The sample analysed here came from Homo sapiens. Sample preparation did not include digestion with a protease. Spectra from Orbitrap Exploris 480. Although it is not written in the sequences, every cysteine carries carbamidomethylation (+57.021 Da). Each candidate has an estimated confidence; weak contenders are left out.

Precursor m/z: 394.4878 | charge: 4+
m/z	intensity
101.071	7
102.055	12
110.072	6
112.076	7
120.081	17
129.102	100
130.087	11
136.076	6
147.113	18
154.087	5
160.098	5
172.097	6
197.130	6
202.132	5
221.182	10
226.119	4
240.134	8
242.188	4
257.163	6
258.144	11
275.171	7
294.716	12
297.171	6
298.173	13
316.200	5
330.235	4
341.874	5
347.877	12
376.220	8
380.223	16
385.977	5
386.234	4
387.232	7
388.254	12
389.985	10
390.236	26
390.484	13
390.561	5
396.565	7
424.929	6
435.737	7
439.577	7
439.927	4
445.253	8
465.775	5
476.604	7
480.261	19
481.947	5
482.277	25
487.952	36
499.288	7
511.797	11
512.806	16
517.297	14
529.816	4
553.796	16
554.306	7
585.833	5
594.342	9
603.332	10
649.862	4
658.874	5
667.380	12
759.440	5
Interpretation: LKKVFAENKEIQK
Conf.: 0.99
Close rivals: nothing close
PTMs: none | Formula: C72H123N19O20 | Theoretical neutral mass: 1573.9192 Da | Mass error: +1.8 ppm | Cleavages seen: 11 of 12 | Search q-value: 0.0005 | Protein: Anterior gradient protein 2 homolog (AGR2, O95994) | Residues: 87-99 | Species: Homo sapiens | Measured neutral mass: 1573.922 Da | Residues whose order the peaks leave open: A6-E7
Annotated peaks: 101.071 is Q immonium | 102.055 is E immonium | 120.081 is F immonium | 129.102 is y1-H2O+ | 130.087 is y1-NH3+ | 147.113 is y1+ | 242.188 is b2+ | 257.163 is y2-H2O+ | 258.144 is y2-NH3+ | 275.171 is y2+ | 380.223 is y6++ | 388.254 is y3+ | 389.985 is parent-H2O++++ | 390.236 is parent-NH3++++ | 390.484 is parent-NH3++++ isotope | 396.565 is b10+++ | 435.737 is y7-H2O++ | 445.253 is y11+++ | 465.775 is b8++ | 480.261 is y8++ | 487.952 is y12+++ | 499.288 is y4-H2O+ | 517.297 is y4+ | 529.816 is b9++ | 553.796 is y9++ | 585.833 is b10-NH3++ | 594.342 is b10++ | 603.332 is y10++ | 658.874 is y11-NH3++ | 667.380 is y11++ | 759.440 is y6+